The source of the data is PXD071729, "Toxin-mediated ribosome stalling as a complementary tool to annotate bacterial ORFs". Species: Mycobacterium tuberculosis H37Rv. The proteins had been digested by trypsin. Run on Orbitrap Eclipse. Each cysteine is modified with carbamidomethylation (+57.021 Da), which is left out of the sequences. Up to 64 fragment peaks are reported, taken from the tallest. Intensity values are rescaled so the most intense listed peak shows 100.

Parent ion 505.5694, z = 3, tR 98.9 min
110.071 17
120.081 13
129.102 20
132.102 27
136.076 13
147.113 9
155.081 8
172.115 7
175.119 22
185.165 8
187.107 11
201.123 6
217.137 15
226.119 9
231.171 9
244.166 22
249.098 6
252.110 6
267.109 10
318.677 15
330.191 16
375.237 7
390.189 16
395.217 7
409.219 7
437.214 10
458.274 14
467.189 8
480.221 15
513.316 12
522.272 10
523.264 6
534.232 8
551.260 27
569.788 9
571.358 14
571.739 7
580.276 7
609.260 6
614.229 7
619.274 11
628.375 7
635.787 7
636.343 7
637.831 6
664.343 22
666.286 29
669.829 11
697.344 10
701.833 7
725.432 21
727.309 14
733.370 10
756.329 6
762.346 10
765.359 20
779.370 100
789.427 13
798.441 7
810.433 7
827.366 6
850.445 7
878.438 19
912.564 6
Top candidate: MIKDAEAHAEEDR
Probability: 90%
Calculated monoisotopic mass: 1513.6831 Da
Intensity explained: 11%
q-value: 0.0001
Taxon: Mycobacterium tuberculosis
Observed mass: 1513.686 Da
Matched peaks:
  110.071 imm(H)
  175.119 y1+
  217.137 a2+
  571.739 y10++
  619.274 y5+
  635.787 y11++
  756.329 y6+
  827.366 y7+
Further peaks fit a co-eluting peptide: IAEHEM[+15.9949]PGLM[+15.9949]SLR [z=3] - y3+ 375.237, y4+ 522.272, b5+ 580.276, b6+ 727.309, y7+ 789.427